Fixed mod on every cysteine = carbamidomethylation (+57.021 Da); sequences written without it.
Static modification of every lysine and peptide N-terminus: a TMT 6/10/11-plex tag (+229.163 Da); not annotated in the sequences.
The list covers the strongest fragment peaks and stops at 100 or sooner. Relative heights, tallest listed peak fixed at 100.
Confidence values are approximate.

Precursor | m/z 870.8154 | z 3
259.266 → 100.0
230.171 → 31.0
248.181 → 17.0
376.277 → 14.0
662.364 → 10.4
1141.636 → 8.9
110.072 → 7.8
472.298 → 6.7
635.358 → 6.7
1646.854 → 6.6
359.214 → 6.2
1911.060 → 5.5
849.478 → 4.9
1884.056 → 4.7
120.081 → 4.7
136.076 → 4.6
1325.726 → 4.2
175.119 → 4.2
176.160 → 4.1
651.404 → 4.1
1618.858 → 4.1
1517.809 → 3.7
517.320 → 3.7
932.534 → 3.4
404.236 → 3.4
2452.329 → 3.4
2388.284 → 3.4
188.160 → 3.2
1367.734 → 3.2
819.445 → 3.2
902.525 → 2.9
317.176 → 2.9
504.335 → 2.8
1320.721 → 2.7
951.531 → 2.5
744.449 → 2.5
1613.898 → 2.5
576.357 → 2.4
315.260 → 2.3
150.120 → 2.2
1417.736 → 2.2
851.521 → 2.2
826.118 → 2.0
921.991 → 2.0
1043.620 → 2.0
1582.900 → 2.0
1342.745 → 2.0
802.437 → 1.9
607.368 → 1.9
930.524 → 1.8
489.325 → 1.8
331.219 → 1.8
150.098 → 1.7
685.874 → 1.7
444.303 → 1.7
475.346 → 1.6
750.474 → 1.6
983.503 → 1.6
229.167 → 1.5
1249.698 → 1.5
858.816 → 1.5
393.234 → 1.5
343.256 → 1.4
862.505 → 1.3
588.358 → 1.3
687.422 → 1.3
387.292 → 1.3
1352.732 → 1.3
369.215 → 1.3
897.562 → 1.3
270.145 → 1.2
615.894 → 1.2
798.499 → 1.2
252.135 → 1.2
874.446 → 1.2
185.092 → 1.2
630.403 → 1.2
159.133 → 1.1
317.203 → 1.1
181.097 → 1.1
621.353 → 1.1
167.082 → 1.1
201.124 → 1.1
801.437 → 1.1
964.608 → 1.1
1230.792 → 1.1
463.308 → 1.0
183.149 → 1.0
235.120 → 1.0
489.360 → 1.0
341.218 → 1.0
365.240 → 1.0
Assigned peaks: 376.277 = y1 +K | 504.335 = y2 +Q | 651.404 = y3 +F | 750.474 = y4 +V | 851.521 = y5 +T | 964.608 = y6 +L | 393.234 = b1 +Y | 1141.636 = b5 | 685.874 = b7++ +QT | 1517.809 = b8 +F | 1646.854 = b9 +E | 1352.732 = b7-H2O | 921.991 = b11-H2O++ | 365.240 = a1 | 1618.858 = a9 | 120.081 = F immonium | 136.076 = Y immonium | 230.171 = intact tag
Best match: YFEKN[+0.9840]QTFELTVFQK
Estimated confidence: fairly high, 95%
Modified residues: deamidation on N5
Molecular formula: C115[13C]12H191N22[15N]3O33
Monoisotopic mass: 2609.4350 Da
Explained intensity: 25%
Cleavages seen: 10 of 14
Protein: Uncharacterized protein YkuJ (ykuJ, O34588)
Species: Bacillus subtilis
Neutral mass: 2609.424 Da
Residues whose order the peaks leave open: F2-N5, Q6-T7

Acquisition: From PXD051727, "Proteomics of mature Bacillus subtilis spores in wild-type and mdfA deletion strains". The sample was taken from Bacillus subtilis PY79. Sample details: strain: PY79; material: mature spores; extract: high pH reversed-phase peptide fraction; fraction: 6. The proteins were cleaved with trypsin. Measurements were performed with Orbitrap Fusion as the instrument.